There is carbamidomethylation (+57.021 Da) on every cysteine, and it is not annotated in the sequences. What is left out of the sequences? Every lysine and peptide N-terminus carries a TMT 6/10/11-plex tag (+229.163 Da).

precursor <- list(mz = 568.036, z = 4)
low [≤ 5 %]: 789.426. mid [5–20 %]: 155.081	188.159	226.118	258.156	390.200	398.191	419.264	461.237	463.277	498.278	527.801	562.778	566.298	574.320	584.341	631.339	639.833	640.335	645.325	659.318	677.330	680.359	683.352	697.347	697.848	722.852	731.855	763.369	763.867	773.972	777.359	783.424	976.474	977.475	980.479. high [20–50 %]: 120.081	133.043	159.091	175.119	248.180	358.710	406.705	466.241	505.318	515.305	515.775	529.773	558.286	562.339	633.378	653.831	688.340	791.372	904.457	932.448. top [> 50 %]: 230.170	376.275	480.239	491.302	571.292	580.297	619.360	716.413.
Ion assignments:
y1+ +K	376.275
y2+ +D	491.302
y3+ +A	562.339
y4+ +G	619.360
y5+ +P	716.413
y5++	358.710
b4++	406.705
b5++ +F	480.239
b6++ +V	529.773
b7++ +T	580.297
b8++ +F	653.831
b9++ +S	697.347
b10++ +C	777.359
b4-NH3++	398.191
b7-H2O++	571.292
b9-H2O++	688.340
int PG	155.081
int PGA	226.118
immonium F	120.081
immonium C(cam)	133.043
whole tag	230.170
b9++ M+1	697.848
Peptide: RCHEFVTFSCPGADK
Certainty: 99%
Modified residues: only the fixed ones
Theoretical neutral mass: 2268.1185 Da
Explained intensity: 56%
Bonds covered: 11 of 14
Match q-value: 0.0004
Stretches of unproven order: R1-E4
Looks chimeric with: CALGWDHQEK/3 at m/z 567.96, with b2+ 461.237, y2+ 505.318, b3+ 574.320, b4+ 631.339, y3+ 633.378, b6+ 932.448

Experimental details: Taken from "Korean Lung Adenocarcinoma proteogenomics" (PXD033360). The specimen is from Homo sapiens. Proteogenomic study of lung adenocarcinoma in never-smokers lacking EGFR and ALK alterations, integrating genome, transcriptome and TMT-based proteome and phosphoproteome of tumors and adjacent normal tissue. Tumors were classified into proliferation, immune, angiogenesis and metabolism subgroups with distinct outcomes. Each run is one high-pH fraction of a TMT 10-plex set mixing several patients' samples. Recorded for this sample: material: lung tissue; clinical group: never-smoker lung adenocarcinoma without EGFR or ALK alteration; extract: tryptic peptides, high-pH reversed-phase fraction, global proteome; fraction: 18. The enzyme used for digestion was trypsin. Tandem mass spectra were obtained on Q Exactive by means of HCD fragmentation.